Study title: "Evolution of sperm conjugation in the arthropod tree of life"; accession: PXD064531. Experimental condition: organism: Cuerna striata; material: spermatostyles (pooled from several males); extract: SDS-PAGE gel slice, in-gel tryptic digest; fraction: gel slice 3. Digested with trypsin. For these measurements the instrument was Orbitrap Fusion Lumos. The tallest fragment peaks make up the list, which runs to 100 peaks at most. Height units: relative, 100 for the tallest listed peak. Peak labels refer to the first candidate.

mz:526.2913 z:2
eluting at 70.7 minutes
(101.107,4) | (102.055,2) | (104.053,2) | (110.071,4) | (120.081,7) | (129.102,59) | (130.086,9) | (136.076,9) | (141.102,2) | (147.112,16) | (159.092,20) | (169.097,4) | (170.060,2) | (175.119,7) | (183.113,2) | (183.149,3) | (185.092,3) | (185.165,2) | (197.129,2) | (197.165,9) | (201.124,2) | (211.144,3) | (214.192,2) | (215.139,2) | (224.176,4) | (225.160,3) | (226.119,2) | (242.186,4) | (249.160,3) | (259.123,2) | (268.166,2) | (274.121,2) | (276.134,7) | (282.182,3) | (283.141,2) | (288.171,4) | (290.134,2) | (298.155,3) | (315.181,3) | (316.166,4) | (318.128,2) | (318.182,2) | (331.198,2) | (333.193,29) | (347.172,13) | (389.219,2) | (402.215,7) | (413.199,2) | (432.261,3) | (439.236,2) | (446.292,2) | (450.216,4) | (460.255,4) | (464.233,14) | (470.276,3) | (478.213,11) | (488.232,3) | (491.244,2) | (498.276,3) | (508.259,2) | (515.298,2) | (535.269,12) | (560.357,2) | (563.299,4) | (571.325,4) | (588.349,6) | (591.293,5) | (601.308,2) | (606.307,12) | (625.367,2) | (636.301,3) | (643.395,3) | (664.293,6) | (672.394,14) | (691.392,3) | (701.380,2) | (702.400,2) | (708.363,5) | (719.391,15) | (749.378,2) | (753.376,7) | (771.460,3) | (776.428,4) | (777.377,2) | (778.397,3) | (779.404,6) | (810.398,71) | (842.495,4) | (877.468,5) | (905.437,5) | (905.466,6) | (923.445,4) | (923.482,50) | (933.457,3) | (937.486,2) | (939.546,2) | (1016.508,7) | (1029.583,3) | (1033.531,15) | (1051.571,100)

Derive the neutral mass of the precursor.
1050.568 Da, the result of (m/z minus 1.00728) times 2.

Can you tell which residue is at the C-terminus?
K (lysine).

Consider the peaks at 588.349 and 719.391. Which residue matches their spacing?
Gap: 131.042 | Match: methionine (M) | Residue mass: 131.040

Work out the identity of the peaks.
ion	m/z
prec	1051.571
y7	810.398
y1-H2O	129.102
y8	923.482
y2	333.193
imm(W)	159.092
y1	147.112
b7	719.391
y3	464.233
internal GFAA	347.172
y5	606.307
y4	535.269
y1-NH3	130.086
y6	753.376
internal GFA	276.134
imm(F)	120.081
b8	905.466
b6	588.349
b2-H2O	224.176
y2-NH3	316.166
b6-NH3	571.325
b2	242.186
a1	101.107
b2-NH3	225.160
b3-NH3	282.182
a7	691.392
y2-H2O	315.181
internal MW	318.128
internal MW-CO	290.134
imm(M)	104.053
b7-H2O	701.380
internal AAM	274.121
a2	214.192
internal LGFA	389.219
internal LGF	318.182
a6	560.357

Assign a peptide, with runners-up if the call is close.
KLGFAAMWK
Certainty: confident
Not ruled out: none